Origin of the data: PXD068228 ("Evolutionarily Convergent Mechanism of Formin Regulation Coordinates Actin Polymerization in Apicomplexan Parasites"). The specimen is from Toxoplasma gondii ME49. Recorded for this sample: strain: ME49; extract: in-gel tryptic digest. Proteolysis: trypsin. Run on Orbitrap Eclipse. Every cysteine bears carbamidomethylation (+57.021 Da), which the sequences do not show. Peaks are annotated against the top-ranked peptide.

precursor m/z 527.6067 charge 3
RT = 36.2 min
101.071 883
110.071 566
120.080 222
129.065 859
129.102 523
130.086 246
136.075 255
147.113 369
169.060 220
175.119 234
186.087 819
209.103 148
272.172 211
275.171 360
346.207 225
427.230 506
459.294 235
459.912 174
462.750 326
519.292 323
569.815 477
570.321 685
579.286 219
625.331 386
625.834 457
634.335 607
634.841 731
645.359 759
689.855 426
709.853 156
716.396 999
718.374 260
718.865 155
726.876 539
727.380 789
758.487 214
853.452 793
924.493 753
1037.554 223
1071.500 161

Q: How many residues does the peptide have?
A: 17 residues long.

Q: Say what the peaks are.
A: 147.113 [y1 +K]; 275.171 [y3 +GA]; 346.207 [y4 +A]; 459.294 [y5 +L]; 645.359 [y7 +GE]; 716.396 [y8 +A]; 853.452 [y9 +H]; 427.230 [y9++]; 924.493 [y10 +A]; 462.750 [y10++]; 519.292 [y11++ +L]; 569.815 [y12++ +T]; 634.335 [y13++ +E]; 726.876 [y15++ +GQ]; 129.065 [b2 +GA]; 186.087 [b3 +G]; 129.102 [y1-H2O]; 130.086 [y1-NH3]; 570.321 [y6-H2O]; 625.331 [y13-H2O++]; 689.855 [y14-NH3++]; 718.374 [y15-NH3++]; 101.071 [a2]; 209.103 [AH internal]; 110.071 [immonium H]; 625.834 [y13-H2O++ isotope]; 634.841 [y13++ isotope]; 727.380 [y15++ isotope]

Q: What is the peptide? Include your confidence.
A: {"GAGQETLAHAGELAGAK": 0.99}

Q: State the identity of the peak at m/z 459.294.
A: The m/z 459.294 peak is y5, meaning the last 5 residues (LAGAK), charge 1+.